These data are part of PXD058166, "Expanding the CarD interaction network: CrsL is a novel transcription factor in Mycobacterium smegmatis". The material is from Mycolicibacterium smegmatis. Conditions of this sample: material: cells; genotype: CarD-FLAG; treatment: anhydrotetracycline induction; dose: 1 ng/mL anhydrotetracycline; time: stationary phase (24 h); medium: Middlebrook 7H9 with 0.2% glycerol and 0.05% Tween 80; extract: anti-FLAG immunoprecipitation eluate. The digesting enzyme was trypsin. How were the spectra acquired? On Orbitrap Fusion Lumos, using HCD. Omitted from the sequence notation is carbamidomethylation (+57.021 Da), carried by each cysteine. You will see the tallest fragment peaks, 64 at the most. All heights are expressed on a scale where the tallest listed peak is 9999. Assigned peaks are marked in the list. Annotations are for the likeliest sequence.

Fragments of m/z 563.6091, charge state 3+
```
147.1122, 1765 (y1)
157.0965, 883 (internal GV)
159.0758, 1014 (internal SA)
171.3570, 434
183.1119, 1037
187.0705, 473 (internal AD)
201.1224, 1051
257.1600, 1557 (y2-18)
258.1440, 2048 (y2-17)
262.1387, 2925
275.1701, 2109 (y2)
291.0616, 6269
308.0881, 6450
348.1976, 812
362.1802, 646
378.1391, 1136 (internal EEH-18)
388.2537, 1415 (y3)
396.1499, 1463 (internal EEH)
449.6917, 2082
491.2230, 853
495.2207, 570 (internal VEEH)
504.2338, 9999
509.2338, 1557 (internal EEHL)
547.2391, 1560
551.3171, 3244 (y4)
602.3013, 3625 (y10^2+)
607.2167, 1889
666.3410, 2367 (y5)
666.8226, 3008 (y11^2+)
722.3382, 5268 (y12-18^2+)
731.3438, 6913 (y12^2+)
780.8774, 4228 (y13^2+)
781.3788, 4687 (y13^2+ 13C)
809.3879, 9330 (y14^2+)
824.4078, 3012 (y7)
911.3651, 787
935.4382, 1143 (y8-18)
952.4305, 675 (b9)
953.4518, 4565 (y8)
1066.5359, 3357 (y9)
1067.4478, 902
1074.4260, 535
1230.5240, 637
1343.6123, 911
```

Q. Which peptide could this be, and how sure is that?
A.
- AGVEEHLESADYLQK: 99%

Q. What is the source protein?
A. Ethanolamine permease (MSMEI_1514, I7FYE4), residues 50 to 64 (other genes whose proteins hold it: 1).

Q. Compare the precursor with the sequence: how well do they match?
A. Computed m/z 563.6091, giving +0.1 ppm error.